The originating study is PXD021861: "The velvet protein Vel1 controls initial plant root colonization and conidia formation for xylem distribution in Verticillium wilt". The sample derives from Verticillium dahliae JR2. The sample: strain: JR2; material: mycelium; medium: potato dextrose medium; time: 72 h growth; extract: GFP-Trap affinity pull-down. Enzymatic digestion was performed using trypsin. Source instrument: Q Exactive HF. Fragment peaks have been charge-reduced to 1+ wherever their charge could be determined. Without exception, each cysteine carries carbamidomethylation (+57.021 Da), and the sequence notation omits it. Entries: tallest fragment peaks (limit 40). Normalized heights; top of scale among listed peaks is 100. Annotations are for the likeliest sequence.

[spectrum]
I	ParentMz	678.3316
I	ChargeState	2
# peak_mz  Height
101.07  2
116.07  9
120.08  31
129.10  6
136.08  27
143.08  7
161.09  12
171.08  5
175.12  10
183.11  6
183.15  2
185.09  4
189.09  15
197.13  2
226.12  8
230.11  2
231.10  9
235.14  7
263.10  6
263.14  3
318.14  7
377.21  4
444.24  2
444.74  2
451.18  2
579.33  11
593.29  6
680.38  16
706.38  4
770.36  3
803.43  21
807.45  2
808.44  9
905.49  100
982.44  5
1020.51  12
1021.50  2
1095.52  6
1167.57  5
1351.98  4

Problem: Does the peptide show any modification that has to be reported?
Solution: No, none.

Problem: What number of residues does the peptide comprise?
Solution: 12 residues.

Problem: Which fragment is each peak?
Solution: y8 at 905.49 | F immonium at 120.08 | y6 at 680.38 | b2 at 189.09 | y9 at 1020.51 | a2 at 161.09 | y5 at 579.33 | y1 at 175.12 | y7 at 808.44 | int. PQ at 226.12 | b3-H2O at 318.14 | int. FD at 263.10 | b2-H2O at 171.08 | y8-NH3++ at 444.74 | int. QT at 230.11 | y8-H2O++ at 444.24 | Q immonium at 101.07 | b4 at 451.18

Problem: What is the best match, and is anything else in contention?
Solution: STFDPQTGTFVR, very high

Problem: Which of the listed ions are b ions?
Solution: b2 and b4.

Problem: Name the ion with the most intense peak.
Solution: m/z 905.49 = y8; the last 8 residues (PQTGTFVR), charge 1+.

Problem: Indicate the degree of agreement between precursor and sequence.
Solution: From the calculated m/z, 678.3331, an error of -2.3 ppm follows.

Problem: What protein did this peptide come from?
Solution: DUF1237 domain-containing protein (BJF96_g9067, A0AA45AIB1), residues 279 to 290 (shared; other genes: 1).